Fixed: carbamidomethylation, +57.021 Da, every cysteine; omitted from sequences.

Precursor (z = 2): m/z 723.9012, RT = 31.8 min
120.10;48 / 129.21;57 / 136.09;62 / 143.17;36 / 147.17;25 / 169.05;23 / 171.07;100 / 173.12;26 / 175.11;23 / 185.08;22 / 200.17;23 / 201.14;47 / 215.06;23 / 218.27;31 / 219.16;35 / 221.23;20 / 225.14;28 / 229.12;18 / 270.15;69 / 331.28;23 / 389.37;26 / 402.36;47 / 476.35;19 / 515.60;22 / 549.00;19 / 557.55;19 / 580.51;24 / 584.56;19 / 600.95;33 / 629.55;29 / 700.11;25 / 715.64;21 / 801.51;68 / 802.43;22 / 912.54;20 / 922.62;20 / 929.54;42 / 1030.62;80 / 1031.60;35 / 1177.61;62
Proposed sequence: VAVFTQGDNIAIAK 0.99
Chemical formula: C65H107N17O20; Monoisotopic mass: 1445.7878 Da; Error: +0.0 ppm; Matched intensity: 67%; Backbone bonds with an ion: 10 of 13; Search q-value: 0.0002; From protein: Large ribosomal subunit protein uL1 (rplA, P57149); Observed mass: 1445.788 Da; Order taken from the database: V1-A2, G7-D8, N9-I10
Annotated peaks:
120.10;48 imm F / 129.21;57 y1-H2O / 136.09;62 n/a / 143.17;36 a2 / 147.17;25 y1 / 169.05;23 n/a / 171.07;100 b2 / 173.12;26 n/a / 175.11;23 n/a / 185.08;22 n/a / 200.17;23 y2-H2O / 201.14;47 y2-NH3 / 215.06;23 n/a / 218.27;31 y2 / 219.16;35 n/a / 221.23;20 n/a / 225.14;28 n/a / 229.12;18 n/a / 270.15;69 b3 / 331.28;23 y3 / 389.37;26 a4 / 402.36;47 y4 / 476.35;19 n/a / 515.60;22 y5 or y10²⁺ / 549.00;19 n/a / 557.55;19 n/a / 580.51;24 y11-H2O²⁺ / 584.56;19 n/a / 600.95;33 n/a / 629.55;29 y6 / 700.11;25 n/a / 715.64;21 n/a / 801.51;68 y8 / 802.43;22 y8 M+1 / 912.54;20 y9-NH3 / 922.62;20 n/a / 929.54;42 y9 / 1030.62;80 y10 / 1031.60;35 y10 M+1 / 1177.61;62 y11

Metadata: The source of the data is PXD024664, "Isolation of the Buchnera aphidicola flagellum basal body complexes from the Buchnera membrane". Derived from Buchnera aphidicola str. APS (Acyrthosiphon pisum). Tests a procedure to isolate flagellum basal body complexes from the membrane of the aphid endosymbiont Buchnera aphidicola. Samples were taken at five successive purification steps (lysate, pH 10, first spin, third spin, final pellet) and analysed by proteomics to follow the enrichment of flagellum-related proteins. Proteins were cut into peptides with trypsin. MS/MS acquired on Orbitrap Fusion. Fragment tolerance: 0.5 m/z.